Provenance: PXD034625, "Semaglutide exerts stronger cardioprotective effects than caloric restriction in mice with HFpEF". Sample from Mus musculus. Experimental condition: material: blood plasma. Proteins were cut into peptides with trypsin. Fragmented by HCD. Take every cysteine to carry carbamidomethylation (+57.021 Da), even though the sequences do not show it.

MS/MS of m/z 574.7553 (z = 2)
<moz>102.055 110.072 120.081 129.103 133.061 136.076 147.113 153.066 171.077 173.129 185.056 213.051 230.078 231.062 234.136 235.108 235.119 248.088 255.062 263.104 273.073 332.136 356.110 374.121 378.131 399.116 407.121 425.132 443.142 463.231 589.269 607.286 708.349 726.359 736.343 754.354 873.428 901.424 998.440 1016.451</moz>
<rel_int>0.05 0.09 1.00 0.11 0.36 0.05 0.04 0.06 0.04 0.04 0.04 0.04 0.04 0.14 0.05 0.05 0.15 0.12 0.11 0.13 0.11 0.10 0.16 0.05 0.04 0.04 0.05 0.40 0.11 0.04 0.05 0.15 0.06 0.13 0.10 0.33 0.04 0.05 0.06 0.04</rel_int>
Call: HPDLSGFFDN [99%]
Modified residues: none
Elemental formula: C52H69N13O17
Precursor error: +2.3 ppm
Matched intensity: 67%
Bond coverage: 6 of 9
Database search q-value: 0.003
Precursor neutral mass: 1147.496 Da
Order not fixed by the main ion series: H1-P2, D3-L4, S5-G6
Ions assigned:
120.081  F immonium
133.061  y1
754.354  b7
607.286  b6
235.119  b2
231.062  y2-NH3
726.359  a7
263.104  int. FD
248.088  y2
736.343  b7-H2O
332.136  b3-H2O
110.072  H immonium
998.440  b9-H2O
901.424  b8
235.108  int. FD-CO
589.269  b6-H2O
230.078  y2-H2O
378.131  y3-NH3
1016.451  b9
873.428  a8
463.231  b4